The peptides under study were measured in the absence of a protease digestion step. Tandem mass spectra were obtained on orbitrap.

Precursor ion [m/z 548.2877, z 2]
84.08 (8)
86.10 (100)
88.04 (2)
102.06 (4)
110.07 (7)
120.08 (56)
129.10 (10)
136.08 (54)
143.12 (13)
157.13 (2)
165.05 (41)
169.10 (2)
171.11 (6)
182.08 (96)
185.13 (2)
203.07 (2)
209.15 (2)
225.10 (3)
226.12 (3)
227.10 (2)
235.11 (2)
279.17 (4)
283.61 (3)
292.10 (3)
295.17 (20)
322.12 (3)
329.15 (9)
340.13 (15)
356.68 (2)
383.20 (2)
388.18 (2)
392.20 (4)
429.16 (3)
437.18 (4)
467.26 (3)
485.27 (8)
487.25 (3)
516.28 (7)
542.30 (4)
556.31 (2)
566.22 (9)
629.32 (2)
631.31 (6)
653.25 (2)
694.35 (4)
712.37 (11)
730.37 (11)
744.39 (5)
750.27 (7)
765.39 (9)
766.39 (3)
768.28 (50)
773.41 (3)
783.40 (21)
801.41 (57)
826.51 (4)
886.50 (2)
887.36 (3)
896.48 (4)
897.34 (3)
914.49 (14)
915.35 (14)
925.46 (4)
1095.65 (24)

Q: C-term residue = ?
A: Tyrosine, written Y.

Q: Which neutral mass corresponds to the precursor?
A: Using (m/z − 1.00728) × 2, the mass is 1094.561 Da.

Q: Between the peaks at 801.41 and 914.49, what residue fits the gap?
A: A gap of 113.08 fits leucine or isoleucine (L/I), residue mass 113.08.

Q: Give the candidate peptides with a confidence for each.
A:
1. GLDKAGSTALY, probability 0.99

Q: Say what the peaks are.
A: {"84.08": "imm(K-NH3)", "86.10": "imm(L/I)", "88.04": "imm(D)", "136.08": "imm(Y)", "143.12": "a2", "157.13": "AL-CO internal", "171.11": "b2", "182.08": "y1", "185.13": "AL internal", "295.17": "y2", "356.68": "b8-H2O 2+", "392.20": "b9-H2O 2+", "467.26": "b5-H2O", "485.27": "b5", "542.30": "b6", "712.37": "b8-H2O", "730.37": "b8", "773.41": "a9", "783.40": "b9-H2O", "801.41": "b9", "886.50": "a10", "896.48": "b10-H2O", "914.49": "b10", "925.46": "y9"}
Further peaks fit a co-eluting peptide: HSDPESDFY (2+, m/z 548.72): b2 225.10, y2 329.15, b3 340.13, b4 437.18, b5 566.22, b6 653.25, b7 768.28, b8 915.35